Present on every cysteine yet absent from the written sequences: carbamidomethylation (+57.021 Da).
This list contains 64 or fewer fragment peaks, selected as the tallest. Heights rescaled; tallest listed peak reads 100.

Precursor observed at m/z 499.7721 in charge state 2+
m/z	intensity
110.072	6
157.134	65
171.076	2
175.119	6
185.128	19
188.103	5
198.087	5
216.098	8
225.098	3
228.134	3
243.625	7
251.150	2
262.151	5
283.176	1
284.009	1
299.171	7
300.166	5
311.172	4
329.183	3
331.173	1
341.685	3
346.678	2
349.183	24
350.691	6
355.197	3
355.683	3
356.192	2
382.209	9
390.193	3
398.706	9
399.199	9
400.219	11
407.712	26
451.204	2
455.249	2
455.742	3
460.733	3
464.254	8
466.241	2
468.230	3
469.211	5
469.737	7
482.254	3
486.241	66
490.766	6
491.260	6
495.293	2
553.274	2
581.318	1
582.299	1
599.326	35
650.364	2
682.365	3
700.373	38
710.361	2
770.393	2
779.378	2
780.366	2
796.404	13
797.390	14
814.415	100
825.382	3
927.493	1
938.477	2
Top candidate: AINTLHSSR, probability 99%
Modified residues: none; Monoisotopic mass: 997.5305 Da; Precursor error: -0.8 ppm; Source protein: CUGBP Elav-like family member 3 (CELF3, Q5SZQ8); Position in protein: 151-159; Species: Homo sapiens; Neutral mass: 997.530 Da; Order taken from the database: none
Ion assignments: Imm-H (110.072); a2 (157.134); y1 (175.119); b2 (185.128); NT-CO internal (188.103); NT-H2O internal (198.087); NT internal (216.098); HS internal (225.098); IN internal (228.134); y4++ (243.625); LH internal (251.150); y2 (262.151); b3 (299.171); y5++ (300.166); INT-H2O internal (311.172); INT internal (329.183); y3-H2O (331.173); y6-H2O++ (341.685); y3 (349.183); y6++ (350.691); b4-H2O (382.209); y7-H2O++ (398.706); y7-NH3++ (399.199); b4 (400.219); y7++ (407.712); y8-H2O++ (455.249); y8-NH3++ (455.742); y8++ (464.254); NTLH internal (466.241); y4-H2O (468.230); y4-NH3 (469.211); y4 (486.241); precursor-H2O++ (490.766); precursor-NH3++ (491.260); b5-H2O (495.293); y5-H2O (581.318); y5-NH3 (582.299); y5 (599.326); b6 (650.364); y6-H2O (682.365); y6 (700.373); y7-H2O (796.404); y7-NH3 (797.390); y7 (814.415); y8 (927.493)

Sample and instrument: Sample organism: Homo sapiens. Fragmentation: HCD.